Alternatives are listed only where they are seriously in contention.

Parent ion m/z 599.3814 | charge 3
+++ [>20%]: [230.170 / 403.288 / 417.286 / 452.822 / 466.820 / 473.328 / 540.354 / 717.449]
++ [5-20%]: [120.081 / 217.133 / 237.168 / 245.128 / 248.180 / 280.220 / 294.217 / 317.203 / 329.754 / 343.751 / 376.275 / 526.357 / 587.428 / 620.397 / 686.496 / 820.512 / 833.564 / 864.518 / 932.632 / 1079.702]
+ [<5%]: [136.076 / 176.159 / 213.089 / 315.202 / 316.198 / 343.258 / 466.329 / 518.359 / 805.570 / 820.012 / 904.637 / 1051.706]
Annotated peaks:
473.328  y2
417.286  b3²⁺
466.820  b4²⁺
230.170  tag ion
717.449  y4
540.354  b5²⁺
376.275  y1
217.133  int FP-CO
120.081  imm F
343.751  b2²⁺
620.397  y3
833.564  b3
932.632  b4
294.217  b1²⁺
245.128  int FP
1079.702  b5
587.428  b1
864.518  y5
686.496  b2
237.168  y2²⁺
904.637  a4
1051.706  a5
805.570  a3
Possible peptides:
1. (tmt)-K(tmt)VFVFPFPK(tmt), near certain, 99%
Elemental formula: C83[13C]12H145N14[15N]3O16 | Theoretical neutral mass: 1795.1369 Da | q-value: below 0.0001

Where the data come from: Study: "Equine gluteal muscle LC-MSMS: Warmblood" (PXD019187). The sample was taken from Equus caballus. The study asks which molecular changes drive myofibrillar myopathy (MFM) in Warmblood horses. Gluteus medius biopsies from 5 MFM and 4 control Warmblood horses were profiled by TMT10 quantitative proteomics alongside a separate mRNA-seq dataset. Recorded for this sample: strain: Warmblood; material: gluteus medius muscle; mixed groups: myofibrillar myopathy and control horses in one TMT10 set; extract: RIPA buffer protein extract, tryptic peptides. Digestion was done with trypsin. The peptides were measured on Q Exactive HF.